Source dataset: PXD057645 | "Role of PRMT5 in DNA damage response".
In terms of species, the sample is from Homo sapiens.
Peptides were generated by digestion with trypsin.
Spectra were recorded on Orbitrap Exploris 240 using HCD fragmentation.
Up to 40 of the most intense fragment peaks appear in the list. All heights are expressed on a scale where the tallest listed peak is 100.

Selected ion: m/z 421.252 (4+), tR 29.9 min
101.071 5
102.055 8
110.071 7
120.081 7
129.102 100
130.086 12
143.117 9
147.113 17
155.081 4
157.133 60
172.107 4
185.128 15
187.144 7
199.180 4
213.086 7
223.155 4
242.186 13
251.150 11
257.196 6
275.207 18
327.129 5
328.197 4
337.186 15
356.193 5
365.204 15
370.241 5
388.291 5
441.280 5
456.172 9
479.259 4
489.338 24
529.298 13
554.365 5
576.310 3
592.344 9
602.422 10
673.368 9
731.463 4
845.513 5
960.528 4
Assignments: 147.11 -> y1 +K, 275.21 -> y2 +K, 388.29 -> y3 +I, 489.34 -> y4 +T, 602.42 -> y5 +I, 731.46 -> y6 +E, 845.51 -> y7 +N, 960.53 -> y8 +D, 529.30 -> y9^2 +P, 185.13 -> b2 +AI, 554.37 -> b5 +LKQ, 129.10 -> y1-H2O, 130.09 -> y1-NH3, 257.20 -> y2-H2O, 157.13 -> a2, 327.13 -> internal-PDN, 328.20 -> internal-KQA, 370.24 -> internal-LKQ, 441.28 -> internal-LKQA, 456.17 -> internal-PDNE, 101.07 -> imm Q, 102.06 -> imm E
Sequence: AILKQAPDNEITIKK
Confidence: 0.99
Molecular formula: C75H132N20O23; Monoisotopic mass: 1680.9774 Da; Matched intensity: 71%; Backbone bonds with an ion: 11 of 14; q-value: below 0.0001; Protein: Cell growth-regulating nucleolar protein (LYAR, Q9NX58); Residues: 317-331; Taxon: Homo sapiens; Precursor neutral mass: 1680.979 Da; Order not shown by the fragments: A1-I2, L3-Q5